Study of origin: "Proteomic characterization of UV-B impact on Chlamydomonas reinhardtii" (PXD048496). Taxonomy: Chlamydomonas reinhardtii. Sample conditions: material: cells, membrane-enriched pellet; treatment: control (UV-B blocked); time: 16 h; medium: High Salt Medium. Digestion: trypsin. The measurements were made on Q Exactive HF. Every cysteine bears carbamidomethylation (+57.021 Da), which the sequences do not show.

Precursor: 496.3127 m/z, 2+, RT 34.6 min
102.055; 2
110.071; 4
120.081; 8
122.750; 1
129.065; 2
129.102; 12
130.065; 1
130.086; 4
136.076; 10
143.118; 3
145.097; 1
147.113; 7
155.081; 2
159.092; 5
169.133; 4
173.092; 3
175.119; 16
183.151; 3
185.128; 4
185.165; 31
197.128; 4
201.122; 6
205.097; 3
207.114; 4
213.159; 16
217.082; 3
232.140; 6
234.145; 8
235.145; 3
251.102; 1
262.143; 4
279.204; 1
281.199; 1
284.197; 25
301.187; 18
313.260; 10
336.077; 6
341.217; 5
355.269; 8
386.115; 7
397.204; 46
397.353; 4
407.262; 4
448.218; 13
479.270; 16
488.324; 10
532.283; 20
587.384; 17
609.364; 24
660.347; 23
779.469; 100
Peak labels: 147.113 (y(1) +K), 234.145 (y(2) +S), 397.204 (y(3) +Y), 609.364 (y(5) +LV), 779.469 (y(7) +AV), 213.159 (b(2) +LV), 284.197 (b(3) +A), 129.102 (y(1)-H2O), 130.086 (y(1)-NH3), 185.165 (a(2)), 251.102 (YS internal), 136.076 (imm. Y)
Likeliest peptide: LVAVLVYSK (confidence 0.99)
Mods: none
Chemical formula: C48H82N10O12
Monoisotopic mass: 990.6114 Da
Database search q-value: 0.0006
Observed mass: 990.611 Da